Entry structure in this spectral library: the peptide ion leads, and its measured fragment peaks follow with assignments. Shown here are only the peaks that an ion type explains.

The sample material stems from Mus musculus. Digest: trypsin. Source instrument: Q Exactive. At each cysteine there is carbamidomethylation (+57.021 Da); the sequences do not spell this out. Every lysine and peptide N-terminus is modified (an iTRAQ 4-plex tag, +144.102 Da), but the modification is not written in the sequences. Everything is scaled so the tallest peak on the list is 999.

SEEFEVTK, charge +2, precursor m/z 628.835
(120.081 75) (imm(F))
(145.108 349) (tag ion)
(204.145 150) (a1)
(232.141 274) (b1)
(277.118 140) (internal-EF)
(291.215 780) (y1)
(333.189 127) (a2)
(361.184 285) (b2)
(392.263 999) (y2)
(406.160 73) (internal-EEF)
(462.232 157) (a3)
(490.227 654) (b3)
(491.331 500) (y3)
(602.364 114) (y4-H2O)
(619.829 94) (parent-H2O++)
(620.375 274) (y4)
(637.295 297) (b4)
(738.343 93) (a5)
(766.338 562) (b5)
(767.442 346) (y5)
(865.406 124) (b6)
(896.485 150) (y6)
(1025.527 135) (y7)
Confidence in the match: secure

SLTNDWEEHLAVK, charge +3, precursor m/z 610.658
(110.071 676) (imm(H))
(145.108 301) (tag ion)
(159.092 329) (imm(W))
(223.155 99) (internal-HL-CO)
(232.141 118) (b1)
(249.098 89) (internal-EH-H2O)
(251.150 113) (internal-HL)
(267.109 104) (internal-EH)
(291.215 999) (y1)
(345.226 99) (b2)
(356.235 149) (y5++)
(390.283 433) (y2)
(461.321 843) (y3)
(560.318 129) (b4)
(574.405 543) (y4)
(628.788 115) (b9++)
(675.343 756) (b5)
(711.464 148) (y5)
(861.419 178) (b6)
(990.466 210) (b7)
(1119.507 253) (b8)
Confidence in the match: secure

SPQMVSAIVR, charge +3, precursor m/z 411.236
(104.053 228) (imm(M))
(145.108 489) (tag ion)
(158.092 244) (y1-NH3)
(175.119 999) (y1)
(232.141 290) (b1)
(257.160 211) (y2-NH3)
(274.187 155) (y2)
(387.270 253) (y3)
(429.259 159) (a3)
(457.253 976) (b3)
(458.308 151) (y4)
(545.340 779) (y5)
(588.293 234) (b4)
Confidence in the match: secure

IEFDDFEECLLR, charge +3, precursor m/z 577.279
(102.055 187) (imm(E))
(120.081 994) (imm(F))
(145.108 161) (tag ion)
(175.119 359) (y1)
(258.193 141) (b1)
(271.176 80) (y2-NH3)
(288.203 201) (y2)
(387.236 212) (b2)
(401.287 201) (y3)
(506.307 83) (a3)
(534.304 158) (b3)
(561.317 457) (y4)
(649.332 328) (b4)
(672.353 107) (y5-H2O)
(690.360 550) (y5)
(764.358 999) (b5)
(801.390 150) (y6-H2O)
(819.402 387) (y6)
(911.426 117) (b6)
Confidence in the match: secure